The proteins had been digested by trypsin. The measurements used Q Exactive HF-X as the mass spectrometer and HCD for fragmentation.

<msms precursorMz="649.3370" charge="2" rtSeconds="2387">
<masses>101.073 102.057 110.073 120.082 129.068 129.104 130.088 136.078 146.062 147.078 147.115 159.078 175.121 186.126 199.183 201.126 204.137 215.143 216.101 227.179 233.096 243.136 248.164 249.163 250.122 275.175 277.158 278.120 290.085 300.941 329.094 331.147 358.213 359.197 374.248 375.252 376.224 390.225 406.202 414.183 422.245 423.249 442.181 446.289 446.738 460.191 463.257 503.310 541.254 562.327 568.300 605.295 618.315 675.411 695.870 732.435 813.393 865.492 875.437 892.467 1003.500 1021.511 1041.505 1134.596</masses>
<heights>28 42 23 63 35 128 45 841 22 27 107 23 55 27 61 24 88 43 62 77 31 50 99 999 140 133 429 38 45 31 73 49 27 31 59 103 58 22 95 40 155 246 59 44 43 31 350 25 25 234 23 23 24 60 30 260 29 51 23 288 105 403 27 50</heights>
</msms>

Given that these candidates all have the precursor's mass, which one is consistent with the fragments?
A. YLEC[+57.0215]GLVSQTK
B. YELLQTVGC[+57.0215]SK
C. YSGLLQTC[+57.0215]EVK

It's A: YLEC[+57.0215]GLVSQTK. Match counts for b and y ions: 13 for A, 5 for B and 2 for C.

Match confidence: 0.99
Ion assignments: y1 at 147.115; y2 at 248.164; y3 at 376.224; y4 at 463.257; y5 at 562.327; y6 at 675.411; y7 at 732.435; y8 at 892.467; y8++ at 446.738; y9 at 1021.511; y10 at 1134.596; b2 at 277.158; b3 at 406.202; y1-H2O at 129.104; y1-NH3 at 130.088; y3-H2O at 358.213; y3-NH3 at 359.197; y8-NH3 at 875.437; y9-H2O at 1003.500; a2 at 249.163; LE-CO internal at 215.143; SQ internal at 216.101; LE internal at 243.136; EC[+57.0215] internal at 290.085; C[+57.0215]GL internal at 331.147; LEC[+57.0215]G internal at 460.191; immonium Q at 101.073; immonium E at 102.057; immonium Y at 136.078